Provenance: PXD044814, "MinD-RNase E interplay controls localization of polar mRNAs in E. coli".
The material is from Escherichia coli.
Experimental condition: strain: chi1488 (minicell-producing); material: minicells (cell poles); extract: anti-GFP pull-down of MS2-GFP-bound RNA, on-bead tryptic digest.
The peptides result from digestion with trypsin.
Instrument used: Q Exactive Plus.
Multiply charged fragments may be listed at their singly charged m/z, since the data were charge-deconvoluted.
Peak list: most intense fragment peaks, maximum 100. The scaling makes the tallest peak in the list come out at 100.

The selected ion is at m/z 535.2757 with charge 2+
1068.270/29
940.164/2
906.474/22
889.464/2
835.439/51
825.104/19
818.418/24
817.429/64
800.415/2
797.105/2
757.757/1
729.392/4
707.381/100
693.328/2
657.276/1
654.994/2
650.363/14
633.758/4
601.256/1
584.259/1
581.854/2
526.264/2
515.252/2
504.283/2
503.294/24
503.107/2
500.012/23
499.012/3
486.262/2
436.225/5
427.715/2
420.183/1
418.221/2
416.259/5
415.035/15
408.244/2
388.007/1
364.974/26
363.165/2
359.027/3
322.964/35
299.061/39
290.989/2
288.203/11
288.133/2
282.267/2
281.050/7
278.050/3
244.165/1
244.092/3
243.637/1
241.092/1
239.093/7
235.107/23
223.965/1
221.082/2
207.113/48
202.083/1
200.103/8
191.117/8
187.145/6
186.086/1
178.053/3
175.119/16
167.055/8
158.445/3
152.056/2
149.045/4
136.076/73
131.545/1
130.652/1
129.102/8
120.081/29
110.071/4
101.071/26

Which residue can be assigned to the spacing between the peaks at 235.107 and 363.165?
gap=128.058; residue=glutamine (Q); residue mass=128.059

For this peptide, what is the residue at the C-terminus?
Arginine (R)

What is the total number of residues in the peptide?
The peptide is 9 residues long.

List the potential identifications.
YAQGFSQLR
Match confidence: secure, 99%

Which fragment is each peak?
{"y6": 707.381, "Y immonium": 136.076, "y7-H2O": 817.429, "y7": 835.439, "a2": 207.113, "F immonium": 120.081, "Q immonium": 101.071, "y7-NH3": 818.418, "y4": 503.294, "b2": 235.107, "y8": 906.474, "y1": 175.119, "y5": 650.363, "y2": 288.203, "internal-AQ": 200.103, "y3": 416.259, "y7(2+)": 418.221, "prec-H2O(2+)": 526.264, "b3": 363.165, "y4-NH3": 486.262, "b4": 420.183, "internal-QG": 186.086, "y4-NH3(2+)": 243.637}